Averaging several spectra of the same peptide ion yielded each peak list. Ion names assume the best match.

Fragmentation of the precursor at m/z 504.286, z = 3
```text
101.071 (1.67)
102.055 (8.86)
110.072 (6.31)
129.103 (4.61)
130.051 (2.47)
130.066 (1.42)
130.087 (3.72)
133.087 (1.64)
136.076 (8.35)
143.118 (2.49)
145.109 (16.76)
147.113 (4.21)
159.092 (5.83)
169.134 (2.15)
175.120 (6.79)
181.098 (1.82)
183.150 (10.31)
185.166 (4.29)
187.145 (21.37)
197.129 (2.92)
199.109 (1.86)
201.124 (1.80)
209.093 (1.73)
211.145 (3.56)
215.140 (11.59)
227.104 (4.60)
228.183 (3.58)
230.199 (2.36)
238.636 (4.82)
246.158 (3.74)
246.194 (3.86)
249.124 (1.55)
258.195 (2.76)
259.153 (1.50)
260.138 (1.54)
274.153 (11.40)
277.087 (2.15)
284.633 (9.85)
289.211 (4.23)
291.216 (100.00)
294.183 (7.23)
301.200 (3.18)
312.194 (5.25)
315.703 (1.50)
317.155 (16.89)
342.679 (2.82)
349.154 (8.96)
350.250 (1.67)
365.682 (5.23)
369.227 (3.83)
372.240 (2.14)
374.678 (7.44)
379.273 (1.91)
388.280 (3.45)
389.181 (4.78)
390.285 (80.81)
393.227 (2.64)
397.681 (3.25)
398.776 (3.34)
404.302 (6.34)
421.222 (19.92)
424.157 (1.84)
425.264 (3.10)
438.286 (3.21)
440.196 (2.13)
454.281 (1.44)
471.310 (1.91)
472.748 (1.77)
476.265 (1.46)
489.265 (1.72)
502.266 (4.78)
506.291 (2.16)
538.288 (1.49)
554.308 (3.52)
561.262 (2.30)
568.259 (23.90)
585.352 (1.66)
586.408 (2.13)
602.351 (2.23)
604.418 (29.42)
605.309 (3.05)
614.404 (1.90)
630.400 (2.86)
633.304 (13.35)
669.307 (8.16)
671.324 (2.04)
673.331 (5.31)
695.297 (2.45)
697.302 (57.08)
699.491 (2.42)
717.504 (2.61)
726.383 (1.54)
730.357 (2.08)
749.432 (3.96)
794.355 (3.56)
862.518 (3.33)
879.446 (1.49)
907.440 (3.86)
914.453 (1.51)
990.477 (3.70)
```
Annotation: 102.055 imm(E), 145.109 whole tag, 183.150 internal-PL-CO, 187.145 internal-LT-CO, 197.129 internal-LT-H2O, 199.109 internal-EP-CO, 209.093 internal-EP-H2O, 211.145 internal-PL, 215.140 internal-LT, 227.104 internal-EP, 246.158 a1, 274.153 b1, 277.087 internal-M(ox)E, 291.216 y1, 294.183 internal-PLT-H2O, 312.194 internal-PLT, 350.250 y5-H2O^2+, 390.285 y2, 393.227 a2, 398.776 y6-H2O^2+, 421.222 b2, 424.157 internal-FM(ox)E, 568.259 b3, 586.408 y4-H2O, 604.418 y4, 633.304 b4-CH4SO, 669.307 a4, 697.302 b4, 699.491 y5-H2O, 717.504 y5, 730.357 b5-CH4SO, 794.355 b5, 879.446 a6, 907.440 b6, 990.477 b7-H2O
Sequences that fit:
  (itraq4)-EFM(ox)EPLTLVK(itraq4) | firm
Stretches of unproven order: T7-L8

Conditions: In terms of species, the sample is from Plasmodium falciparum. Fragmentation technique: HCD.